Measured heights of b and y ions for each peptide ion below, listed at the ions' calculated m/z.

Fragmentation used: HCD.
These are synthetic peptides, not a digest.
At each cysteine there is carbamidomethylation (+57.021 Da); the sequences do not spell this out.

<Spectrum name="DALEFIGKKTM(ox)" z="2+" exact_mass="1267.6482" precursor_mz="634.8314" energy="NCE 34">
<mz_array>166.053 187.071 267.101 290.660 300.155 347.202 395.196 420.736 429.198 485.257 523.291 541.799 552.308 576.266 577.318 580.312 689.350 693.396 840.465 969.507 1002.562 1082.591 1103.609</mz_array>
<intensity_array>18 66 20 1 71 6 42 23 53 19 14 23 3 17 8 100 2 53 49 26 3 3 1</intensity_array>
<assignment>"y1" "b2" "y2" "y5 2+" "b3" "y6 2+" "y3" "y7 2+" "b4" "y8 2+" "y4" "y9 2+" "b10 2+" "b5" "y10 2+" "y5" "b6" "y6" "y7" "y8" "b9" "y9" "b10"</assignment>
</Spectrum>

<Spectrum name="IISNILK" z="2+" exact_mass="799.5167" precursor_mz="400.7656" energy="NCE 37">
<mz_array>147.113 227.175 260.197 314.207 373.281 428.250 487.324 541.334 574.356 687.440</mz_array>
<intensity_array>53 23 100 1 22 36 9 1 83 29</intensity_array>
<assignment>"y1" "b2" "y2" "b3" "y3" "b4" "y4" "b5" "y5" "y6"</assignment>
</Spectrum>

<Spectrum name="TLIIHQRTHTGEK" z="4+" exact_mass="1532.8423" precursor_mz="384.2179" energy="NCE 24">
<mz_array>147.113 215.139 217.616 333.177 365.188 402.883 414.720 434.225 440.577 478.272 478.749 547.279 571.283 603.821 660.363 956.491</mz_array>
<intensity_array>9 16 1 2 33 33 3 4 100 32 22 89 2 48 5 2</intensity_array>
<assignment>"y1" "b2" "y4 2+" "y3" "y9 3+" "y10 3+" "y7 2+" "y4" "y11 3+" "y12 3+" "y8 2+" "y9 2+" "y5" "y10 2+" "y11 2+" "y8"</assignment>
</Spectrum>

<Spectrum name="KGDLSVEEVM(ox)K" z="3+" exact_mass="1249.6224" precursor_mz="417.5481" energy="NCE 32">
<mz_array>147.113 186.124 294.148 301.151 393.217 414.235 501.267 522.259 600.335 651.302 729.378 750.370 858.420</mz_array>
<intensity_array>50 5 98 38 51 43 100 45 37 73 8 10 2</intensity_array>
<assignment>"y1" "b2" "y2" "b3" "y3" "b4" "b5" "y4" "b6" "y5" "b7" "y6" "b8"</assignment>
</Spectrum>

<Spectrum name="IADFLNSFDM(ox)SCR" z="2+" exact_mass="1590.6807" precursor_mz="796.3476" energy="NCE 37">
<mz_array>175.119 185.128 300.155 335.150 416.160 422.182 447.224 459.676 560.308 569.217 674.351 684.244 831.312 918.344 1032.387 1145.471 1292.540 1407.567 1478.604</mz_array>
<intensity_array>15 37 100 12 1 16 12 1 1 19 1 13 10 17 22 7 2 2 1</intensity_array>
<assignment>"y1" "b2" "b3" "y2" "y6 2+" "y3" "b4" "y7 2+" "b5" "y4" "b6" "y5" "y6" "y7" "y8" "y9" "y10" "y11" "y12"</assignment>
</Spectrum>

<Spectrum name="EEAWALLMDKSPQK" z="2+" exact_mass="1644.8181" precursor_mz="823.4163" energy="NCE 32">
<mz_array>147.113 259.092 275.171 330.130 372.224 417.213 459.256 473.755 516.209 530.297 565.816 587.246 587.351 658.855 694.374 700.330 702.378 750.364 758.895 813.414 833.419 944.455 946.503 1059.587 1130.624 1274.609 1316.703 1387.740 1499.720</mz_array>
<intensity_array>14 56 8 94 100 1 57 4 23 8 10 37 47 17 15 20 37 1 3 8 75 2 86 68 71 6 15 8 2</intensity_array>
<assignment>"y1" "b2" "y2" "b3" "y3" "y7 2+" "y4" "y8 2+" "b4" "y9 2+" "y10 2+" "b5" "y5" "y11 2+" "y12 2+" "b6" "y6" "b13 2+" "y13 2+" "b7" "y7" "b8" "y8" "y9" "y10" "b11" "y11" "y12" "b13"</assignment>
</Spectrum>

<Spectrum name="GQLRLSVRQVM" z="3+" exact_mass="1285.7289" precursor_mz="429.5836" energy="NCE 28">
<mz_array>150.058 186.087 228.140 249.127 267.147 299.171 328.198 377.185 455.272 455.783 494.790 519.812 533.286 551.332 568.357 569.346 632.355 655.389 719.387 832.471</mz_array>
<intensity_array>24 11 1 2 1 1 1 1 2 9 9 37 6 100 1 32 6 1 3 2</intensity_array>
<assignment>"y1" "b2" "b4 2+" "y2" "y4 2+" "b3" "b6 2+" "y3" "b4" "b8 2+" "y8 2+" "b9 2+" "y4" "y9 2+" "b5" "b10 2+" "y5" "b6" "y6" "y7"</assignment>
</Spectrum>